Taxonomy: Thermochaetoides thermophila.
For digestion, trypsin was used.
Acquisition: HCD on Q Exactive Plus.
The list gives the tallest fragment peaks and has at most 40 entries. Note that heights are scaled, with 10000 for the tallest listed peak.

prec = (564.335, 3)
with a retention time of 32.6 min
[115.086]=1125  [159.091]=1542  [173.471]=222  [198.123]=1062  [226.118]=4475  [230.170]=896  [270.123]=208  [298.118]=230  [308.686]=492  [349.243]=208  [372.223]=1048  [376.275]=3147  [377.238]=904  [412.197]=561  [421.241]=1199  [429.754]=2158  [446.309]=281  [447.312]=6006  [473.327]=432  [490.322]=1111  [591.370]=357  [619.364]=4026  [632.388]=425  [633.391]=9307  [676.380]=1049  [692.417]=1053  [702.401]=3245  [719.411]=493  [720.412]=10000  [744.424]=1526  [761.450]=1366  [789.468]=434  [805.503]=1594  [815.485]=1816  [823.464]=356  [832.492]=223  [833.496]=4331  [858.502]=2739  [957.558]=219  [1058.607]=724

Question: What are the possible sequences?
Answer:
  (+229.16)-FLETIPQWAK(+229.16), probability 99%

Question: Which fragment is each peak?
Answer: 376.275 is y1 | 447.312 is y2 | 633.391 is y3 | 761.450 is y4 | 858.502 is y5 | 429.754 is y5²⁺ | 377.238 is b1 | 490.322 is b2 | 619.364 is b3 | 720.412 is b4 | 833.496 is b5 | 1058.607 is b7 | 308.686 is y3-NH3²⁺ | 744.424 is y4-NH3 | 421.241 is y5-NH3²⁺ | 702.401 is b4-H2O | 815.485 is b5-H2O | 349.243 is a1 | 591.370 is a3 | 692.417 is a4 | 805.503 is a5 | 198.123 is internal PQ-CO | 226.118 is internal PQ | 412.197 is internal PQW | 159.091 is imm W | 230.170 is tag ion

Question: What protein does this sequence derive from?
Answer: UDP-N-acetylglucosamine diphosphorylase (CTHT_0058610, G0SCW5, Chaetomium thermophilum), residues 347 to 356.